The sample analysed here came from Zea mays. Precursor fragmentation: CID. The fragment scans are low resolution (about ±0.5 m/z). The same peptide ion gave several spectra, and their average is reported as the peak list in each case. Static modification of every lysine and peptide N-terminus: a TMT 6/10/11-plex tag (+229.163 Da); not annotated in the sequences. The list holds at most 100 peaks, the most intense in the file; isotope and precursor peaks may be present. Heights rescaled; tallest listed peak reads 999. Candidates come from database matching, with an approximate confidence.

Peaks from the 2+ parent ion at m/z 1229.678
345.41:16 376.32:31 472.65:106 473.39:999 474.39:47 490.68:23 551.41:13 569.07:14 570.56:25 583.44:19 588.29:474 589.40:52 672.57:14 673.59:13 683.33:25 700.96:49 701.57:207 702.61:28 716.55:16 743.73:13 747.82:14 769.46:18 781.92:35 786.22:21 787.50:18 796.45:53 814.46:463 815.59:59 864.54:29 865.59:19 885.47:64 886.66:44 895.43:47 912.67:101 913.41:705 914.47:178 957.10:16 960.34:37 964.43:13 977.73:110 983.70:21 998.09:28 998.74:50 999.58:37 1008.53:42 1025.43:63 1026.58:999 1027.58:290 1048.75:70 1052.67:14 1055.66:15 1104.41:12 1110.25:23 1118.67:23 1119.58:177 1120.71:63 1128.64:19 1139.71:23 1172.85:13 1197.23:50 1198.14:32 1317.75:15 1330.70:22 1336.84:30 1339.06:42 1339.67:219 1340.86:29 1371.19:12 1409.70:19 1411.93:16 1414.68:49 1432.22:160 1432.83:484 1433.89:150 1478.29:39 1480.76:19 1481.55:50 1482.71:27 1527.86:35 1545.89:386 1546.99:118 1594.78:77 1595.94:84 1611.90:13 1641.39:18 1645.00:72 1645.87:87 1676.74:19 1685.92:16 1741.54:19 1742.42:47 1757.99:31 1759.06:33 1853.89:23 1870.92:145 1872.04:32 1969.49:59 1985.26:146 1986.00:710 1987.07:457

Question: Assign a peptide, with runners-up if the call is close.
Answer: DQDLLVLPTDAALFEDPK
Posterior probability: 0.99

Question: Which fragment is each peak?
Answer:
y1+ 376.32
y2+ 473.39
y2+ M+1 474.39
y3+ or b3+ 588.29
b4-H2O+ 683.33
b4+ 701.57
b4+ M+1 702.61
b5-H2O+ 796.45
b5+ 814.46
b5+ M+1 815.59
y5+ 864.54
y5+ M+1 865.59
a6+ 885.47
b6-H2O+ 895.43
b6+ 913.41
b6+ M+1 914.47
y6+ 977.73
a7+ 998.74
b7-H2O+ 1008.53
b7+ 1026.58
b7+ M+1 1027.58
y8+ 1119.58
y8+ M+1 1120.71
b10+ 1339.67
b10+ M+1 1340.86
y11-H2O+ 1414.68
y11+ 1432.83
y11+ M+1 1433.89
y12-H2O+ 1527.86
y12+ 1545.89
y12+ M+1 1546.99
b13+ 1594.78
b13+ M+1 1595.94
y13+ 1645.00
y13+ M+1 1645.87
y14+ 1757.99
y14+ M+1 1759.06
b15+ or y15+ 1870.92
y16+ or b16+ 1986.00

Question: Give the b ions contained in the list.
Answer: b4, b5, b6, b7, b10 and b13.

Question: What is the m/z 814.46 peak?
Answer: Peak at m/z 814.46, assigned b5+: the first 5 residues (DQDLL), charge 1+.